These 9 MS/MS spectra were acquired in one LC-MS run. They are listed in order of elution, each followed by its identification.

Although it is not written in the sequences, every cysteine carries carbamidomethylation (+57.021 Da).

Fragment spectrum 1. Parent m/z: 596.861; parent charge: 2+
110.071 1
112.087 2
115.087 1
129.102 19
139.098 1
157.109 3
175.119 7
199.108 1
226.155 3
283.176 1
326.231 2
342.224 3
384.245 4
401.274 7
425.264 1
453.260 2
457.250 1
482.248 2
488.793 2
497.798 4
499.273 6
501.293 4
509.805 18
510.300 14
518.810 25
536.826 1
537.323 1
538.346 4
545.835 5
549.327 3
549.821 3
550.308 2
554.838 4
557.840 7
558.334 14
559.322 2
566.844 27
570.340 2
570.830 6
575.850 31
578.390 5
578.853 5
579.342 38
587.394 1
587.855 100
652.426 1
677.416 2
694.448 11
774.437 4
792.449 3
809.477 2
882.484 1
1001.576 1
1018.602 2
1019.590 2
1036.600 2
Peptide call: RARDRLHLR - confident, 99%
Modified residues: none
Molecular formula: C49H89N23O12
Monoisotopic mass: 1191.7061 Da
Share of listed intensity explained: 50%
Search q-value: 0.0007
From protein: SNRPN upstream reading frame protein (SNURF, Q9Y675)
Precursor neutral mass: 1191.707 Da
Identified fragments: parent-H2O 2+ at 587.855, y8 2+ at 518.810, b8 2+ at 509.805, y8-NH3 2+ at 510.300, y5 at 694.448, y1 at 175.119, b4 at 499.273, y4 at 538.346, b8-NH3 2+ at 501.293, b3 at 384.245, y1-H2O at 157.109, y6-NH3 at 792.449, y6 at 809.477, b8 at 1018.602, y5-NH3 at 677.416, y8-NH3 at 1019.590, imm. R-NH3 at 112.087, b7 2+ at 453.260, b4-NH3 at 482.248, b8-NH3 at 1001.576, imm. H at 110.071, y3 at 425.264

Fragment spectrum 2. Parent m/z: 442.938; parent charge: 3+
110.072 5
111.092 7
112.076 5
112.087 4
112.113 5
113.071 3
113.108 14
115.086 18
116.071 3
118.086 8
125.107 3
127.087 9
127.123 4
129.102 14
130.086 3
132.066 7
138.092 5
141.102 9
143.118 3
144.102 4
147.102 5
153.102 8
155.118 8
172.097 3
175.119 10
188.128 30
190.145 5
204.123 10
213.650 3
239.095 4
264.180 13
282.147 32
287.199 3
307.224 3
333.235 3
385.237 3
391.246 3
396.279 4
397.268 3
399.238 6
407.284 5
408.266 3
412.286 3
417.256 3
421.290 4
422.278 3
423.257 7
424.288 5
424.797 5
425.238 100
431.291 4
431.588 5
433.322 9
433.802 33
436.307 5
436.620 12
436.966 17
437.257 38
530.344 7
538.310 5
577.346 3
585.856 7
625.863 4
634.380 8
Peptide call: RIREIELKNR - confident, 99%
Modified residues: none
Molecular formula: C56H103N21O16
Monoisotopic mass: 1325.7892 Da
Share of listed intensity explained: 16%
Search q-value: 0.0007
From protein: Serine/arginine-rich splicing factor 9 (SRSF9, Q13242)
Precursor neutral mass: 1325.792 Da
Identified fragments: parent-NH3 3+ at 437.257, y1 at 175.119, b2-NH3 2+ at 127.087, y4 at 530.344, y9 2+ at 585.856, b6 2+ at 399.238, b4-NH3 at 538.310, imm. R-NH3 at 112.087, y3 at 417.256, y9-NH3 2+ at 577.346, b3 2+ at 213.650

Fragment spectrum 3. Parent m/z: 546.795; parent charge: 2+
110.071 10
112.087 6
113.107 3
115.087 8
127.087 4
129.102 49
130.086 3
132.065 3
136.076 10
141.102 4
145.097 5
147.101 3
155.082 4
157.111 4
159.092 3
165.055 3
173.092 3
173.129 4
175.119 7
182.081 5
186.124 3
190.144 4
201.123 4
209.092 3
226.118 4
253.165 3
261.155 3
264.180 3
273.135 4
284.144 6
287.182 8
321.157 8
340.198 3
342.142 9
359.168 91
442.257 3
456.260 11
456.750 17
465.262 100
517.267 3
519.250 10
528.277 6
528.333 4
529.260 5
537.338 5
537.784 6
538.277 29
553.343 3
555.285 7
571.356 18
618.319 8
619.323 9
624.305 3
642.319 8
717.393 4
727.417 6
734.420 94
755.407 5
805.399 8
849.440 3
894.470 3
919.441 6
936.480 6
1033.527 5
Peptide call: RSDPVSLRY - confident, 99%
Modified residues: none
Molecular formula: C47H77N15O15
Monoisotopic mass: 1091.5724 Da
Share of listed intensity explained: 47%
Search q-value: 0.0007
From protein: Collagen alpha-1(XX) chain (COL20A1, Q9P218)
Precursor neutral mass: 1091.575 Da
Identified fragments: y6 at 734.420, b3 at 359.168, parent-NH3 2+ at 538.277, b8 2+ at 456.260, imm. Y at 136.076, b3-NH3 at 342.142, y2-NH3 at 321.157, b6 at 642.319, b5 at 555.285, y8 at 936.480, parent-H2O 2+ at 537.784, y8-NH3 at 919.441, imm. R-NH3 at 112.087, y1 at 182.081, b7 at 755.407, int. SL-CO at 173.129, int. SL at 201.123, y6-NH3 at 717.393, int. PVSLR at 553.343, b6-H2O at 624.305, y7 at 849.440, b8-NH3 at 894.470

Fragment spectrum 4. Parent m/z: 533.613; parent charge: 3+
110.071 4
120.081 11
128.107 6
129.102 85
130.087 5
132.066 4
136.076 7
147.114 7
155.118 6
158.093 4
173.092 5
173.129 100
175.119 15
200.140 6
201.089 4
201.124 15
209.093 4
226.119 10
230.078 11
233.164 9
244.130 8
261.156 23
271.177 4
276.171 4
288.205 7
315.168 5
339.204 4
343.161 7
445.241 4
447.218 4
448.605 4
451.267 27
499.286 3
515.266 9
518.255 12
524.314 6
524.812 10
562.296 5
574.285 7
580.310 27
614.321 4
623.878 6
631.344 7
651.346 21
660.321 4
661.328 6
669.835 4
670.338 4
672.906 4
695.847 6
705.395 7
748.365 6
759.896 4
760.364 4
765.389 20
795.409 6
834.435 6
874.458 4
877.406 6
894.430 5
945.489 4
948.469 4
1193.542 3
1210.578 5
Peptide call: IFKGSTAENAEYLR - confident, 99%
Modified residues: none
Molecular formula: C71H111N19O23
Monoisotopic mass: 1597.8100 Da
Share of listed intensity explained: 36%
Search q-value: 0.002
From protein: Epidermal growth factor receptor (EGFR, P00533)
Precursor neutral mass: 1597.817 Da
Identified fragments: y3 at 451.267, y4 at 580.310, b2 at 261.156, y5 at 651.346, y6 at 765.389, y1 at 175.119, imm. F at 120.081, a2 at 233.164, y2 at 288.205, b7 at 705.395, imm. Y at 136.076, y12-NH3 2+ at 661.328, y6-NH3 at 748.365, y7-NH3 at 877.406, b8 at 834.435, y4-H2O at 562.296, y7 at 894.430, y11 at 1210.578, y2-NH3 at 271.177, b9 at 948.469, y1-NH3 at 158.093, y12 2+ 13C at 670.338, y12 2+ at 669.835, y11-NH3 at 1193.542

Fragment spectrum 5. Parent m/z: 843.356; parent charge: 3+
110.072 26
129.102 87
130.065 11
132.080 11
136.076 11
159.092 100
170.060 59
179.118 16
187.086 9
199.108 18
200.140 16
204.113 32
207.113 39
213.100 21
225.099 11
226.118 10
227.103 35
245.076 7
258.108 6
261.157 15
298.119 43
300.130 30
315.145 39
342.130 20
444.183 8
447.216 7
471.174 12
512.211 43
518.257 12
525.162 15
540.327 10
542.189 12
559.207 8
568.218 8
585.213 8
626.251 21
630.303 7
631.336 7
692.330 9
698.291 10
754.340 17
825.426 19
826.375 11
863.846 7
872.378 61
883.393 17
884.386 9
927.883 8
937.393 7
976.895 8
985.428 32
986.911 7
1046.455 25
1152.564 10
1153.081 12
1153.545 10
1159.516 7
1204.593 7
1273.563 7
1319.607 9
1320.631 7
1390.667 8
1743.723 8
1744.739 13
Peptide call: WQEDPEPEDENLYEKNPDSHG - confident, 99%
Modified residues: none
Molecular formula: C108H150N28O43
Monoisotopic mass: 2527.0412 Da
Share of listed intensity explained: 57%
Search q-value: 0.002
From protein: NADH dehydrogenase [ubiquinone] 1 beta subcomplex subunit 11, mitochondrial (NDUFB11, Q9NX14)
Precursor neutral mass: 2527.046 Da
Identified fragments: imm. W at 159.092, y15 2+ at 872.378, b2-NH3 at 298.119, y5 at 512.211, b2 at 315.145, int. PE at 227.103, y17 2+ at 985.428, y3 at 300.130, imm. H at 110.072, y9 at 1046.455, y6 at 626.251, y2 at 213.100, int. EDP at 342.130, int. PE-CO at 199.108, y8 at 883.393, y7 at 754.340, y15 13C at 1744.739, b4-NH3 at 542.189, int. EDPE at 471.174, imm. Y at 136.076, int. SH at 225.099, int. PEDEN at 585.213, b3 at 444.183, y15 at 1743.723, y17-NH3 2+ at 976.895, y16-H2O 2+ at 927.883, b4 at 559.207, int. ED at 245.076, y11 at 1273.563, y10 at 1159.516, int. QE at 258.108

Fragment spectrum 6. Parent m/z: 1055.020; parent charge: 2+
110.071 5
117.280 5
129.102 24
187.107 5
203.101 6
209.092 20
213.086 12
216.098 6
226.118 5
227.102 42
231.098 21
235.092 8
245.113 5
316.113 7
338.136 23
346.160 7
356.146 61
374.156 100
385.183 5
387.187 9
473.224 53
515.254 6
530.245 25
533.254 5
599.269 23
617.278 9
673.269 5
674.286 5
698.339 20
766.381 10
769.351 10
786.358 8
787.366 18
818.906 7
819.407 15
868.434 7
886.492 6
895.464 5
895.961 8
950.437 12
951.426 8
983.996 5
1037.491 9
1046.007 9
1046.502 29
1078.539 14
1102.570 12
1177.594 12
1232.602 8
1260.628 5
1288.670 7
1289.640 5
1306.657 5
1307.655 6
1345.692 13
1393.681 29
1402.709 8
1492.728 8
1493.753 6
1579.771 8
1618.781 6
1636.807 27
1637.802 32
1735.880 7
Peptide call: [+42.0106]-TTEVGSVSEVKKDSSQLGTD - confident, 99%
Modified residues: acetylation on the N-terminus
Molecular formula: C86H145N23O38
Monoisotopic mass: 2108.0121 Da
Share of listed intensity explained: 72%
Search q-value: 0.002
From protein: Band 4.1-like protein 2 (EPB41L2, O43491)
Precursor neutral mass: 2108.025 Da
Identified fragments: b3 at 374.156, b3-H2O at 356.146, b4 at 473.224, b2-H2O at 227.102, y16 13C at 1637.802, parent-NH3 2+ at 1046.502, y13 at 1393.681, y16 at 1636.807, b5 at 530.245, b6-H2O at 599.269, int. TE at 231.098, b7-H2O at 698.339, y10 at 1078.539, y9 at 950.437, y11 at 1177.594, int. TE-H2O at 213.086, y4-H2O at 387.187, b6 at 617.278, parent-H2O 2+ at 1046.007, b13 at 1402.709, y15 at 1579.771, y2 at 235.092, y14 at 1492.728, a3 at 346.160, y16 2+ at 818.906, y17 at 1735.880, y17 2+ at 868.434, y5-H2O at 515.254, y16-H2O at 1618.781, int. SQ at 216.098, int. TE-CO at 203.101, y12 13C at 1307.655, b2 at 245.113, y12 at 1306.657, int. SV at 187.107, y5 at 533.254, y12-NH3 at 1289.640

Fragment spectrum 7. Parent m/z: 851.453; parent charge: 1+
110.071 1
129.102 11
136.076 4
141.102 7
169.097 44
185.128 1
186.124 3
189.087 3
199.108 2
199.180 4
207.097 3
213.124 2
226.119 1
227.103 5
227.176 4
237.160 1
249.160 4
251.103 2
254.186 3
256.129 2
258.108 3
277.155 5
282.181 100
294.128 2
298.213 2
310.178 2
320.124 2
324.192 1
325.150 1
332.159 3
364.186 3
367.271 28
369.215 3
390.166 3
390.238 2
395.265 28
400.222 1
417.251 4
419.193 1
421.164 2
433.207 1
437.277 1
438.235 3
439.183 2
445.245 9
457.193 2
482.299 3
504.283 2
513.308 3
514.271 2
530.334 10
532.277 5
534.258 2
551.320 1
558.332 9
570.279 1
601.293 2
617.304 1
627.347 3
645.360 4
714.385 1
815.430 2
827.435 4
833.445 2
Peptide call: PALIYSST - confident, 99%
Modified residues: none
Molecular formula: C39H62N8O13
Monoisotopic mass: 850.4436 Da
Share of listed intensity explained: 75%
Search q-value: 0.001
From protein: Presenilin-1 (PSEN1, P49768)
Precursor neutral mass: 850.446 Da
Identified fragments: b3 at 282.181, b2 at 169.097, a4 at 367.271, b4 at 395.265, a5 at 530.334, b5 at 558.332, a2 at 141.102, int. IY at 277.155, int. LI at 227.176, imm. Y at 136.076, b6 at 645.360, int. LI-CO at 199.180, int. IY-CO at 249.160, y2 at 207.097, a3 at 254.186, int. IYS at 364.186, y2-H2O at 189.087, b6-H2O at 627.347, parent-H2O at 833.445, int. YS at 251.103, int. ALI at 298.213, y4 at 457.193, y4-H2O at 439.183, y3 at 294.128, int. LIY at 390.238, int. AL at 185.128, y5 at 570.279, b7-H2O at 714.385

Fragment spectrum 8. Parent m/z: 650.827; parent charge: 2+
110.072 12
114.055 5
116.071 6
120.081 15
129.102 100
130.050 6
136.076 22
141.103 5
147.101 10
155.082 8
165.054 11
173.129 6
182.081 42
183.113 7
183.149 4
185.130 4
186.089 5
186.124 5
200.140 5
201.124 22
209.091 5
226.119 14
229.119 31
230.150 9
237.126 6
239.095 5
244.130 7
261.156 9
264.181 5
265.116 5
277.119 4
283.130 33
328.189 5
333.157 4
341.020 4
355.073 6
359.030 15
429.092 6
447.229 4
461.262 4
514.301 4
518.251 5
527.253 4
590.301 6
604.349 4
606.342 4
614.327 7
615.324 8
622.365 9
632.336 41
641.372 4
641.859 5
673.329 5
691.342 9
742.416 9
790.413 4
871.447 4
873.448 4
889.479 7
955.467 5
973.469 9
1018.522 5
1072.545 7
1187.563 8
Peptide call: IDVTKGQFETY - confident, 99%
Modified residues: none
Molecular formula: C59H89N13O20
Monoisotopic mass: 1299.6347 Da
Share of listed intensity explained: 34%
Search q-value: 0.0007
From protein: Acid ceramidase (ASAH1, Q13510)
Precursor neutral mass: 1299.639 Da
Identified fragments: y1 at 182.081, y2 at 283.130, b2 at 229.119, a2 at 201.124, imm. Y at 136.076, imm. F at 120.081, y8 at 973.469, b7 at 742.416, y10 at 1187.563, b8 at 889.479, y9 at 1072.545, b9 at 1018.522, y2-H2O at 265.116, y8-H2O at 955.467, b3 at 328.189, int. GQF at 333.157

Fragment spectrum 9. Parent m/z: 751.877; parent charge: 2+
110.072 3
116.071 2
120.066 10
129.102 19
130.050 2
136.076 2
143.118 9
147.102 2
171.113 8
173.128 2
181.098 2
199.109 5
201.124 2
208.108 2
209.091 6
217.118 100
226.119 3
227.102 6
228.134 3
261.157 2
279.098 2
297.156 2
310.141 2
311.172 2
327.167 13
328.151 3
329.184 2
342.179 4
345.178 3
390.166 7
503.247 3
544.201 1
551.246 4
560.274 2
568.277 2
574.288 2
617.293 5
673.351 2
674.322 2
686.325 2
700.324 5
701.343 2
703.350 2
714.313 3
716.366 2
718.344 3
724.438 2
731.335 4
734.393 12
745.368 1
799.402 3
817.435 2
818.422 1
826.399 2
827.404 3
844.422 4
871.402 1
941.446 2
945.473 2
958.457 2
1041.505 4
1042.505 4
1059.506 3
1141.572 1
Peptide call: AVGNPEYLNTVQPT - confident, 99%
Modified residues: none
Molecular formula: C66H103N17O23
Monoisotopic mass: 1501.7413 Da
Share of listed intensity explained: 72%
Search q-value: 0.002
From protein: Epidermal growth factor receptor (EGFR, P00533)
Precursor neutral mass: 1501.739 Da
Identified fragments: y2 at 217.118, y3-H2O at 327.167, y1 at 120.066, a2 at 143.118, b2 at 171.113, int. PEY at 390.166, int. PE at 227.102, int. PE-H2O at 209.091, y2-H2O at 199.109, int. PEYLN at 617.293, b10-H2O 13C at 1042.505, b10-H2O at 1041.505, b8 at 844.422, b4 at 342.179, b6-NH3 at 551.246, b7 at 731.335, b10 at 1059.506, y3-NH3 at 328.151, int. PEYL at 503.247, b3 at 228.134, int. PEYLNT at 718.344, b7-NH3 at 714.313, y3 at 345.178, b8-NH3 at 827.404, int. QP at 226.119, b6 at 568.277, b9-NH3 at 941.446, imm. Y at 136.076, int. LNT-H2O at 311.172, int. LNT at 329.184, int. TV at 201.124, int. TV-CO at 173.128, b8-H2O at 826.399, b9 at 958.457

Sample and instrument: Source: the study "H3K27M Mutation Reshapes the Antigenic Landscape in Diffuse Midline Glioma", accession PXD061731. Organism: Homo sapiens. Experimental condition: strain: BT245; material: cells; genotype: H3K27M knockout (mutant H3F3A allele disrupted); health: diffuse midline glioma, H3K27-altered; treatment: untreated; medium: tumour stem medium; extract: HLA class I immunoprecipitation (W6/32). Take into account that no protease digestion was applied to these peptides. Instrument: Orbitrap Exploris 480, HCD.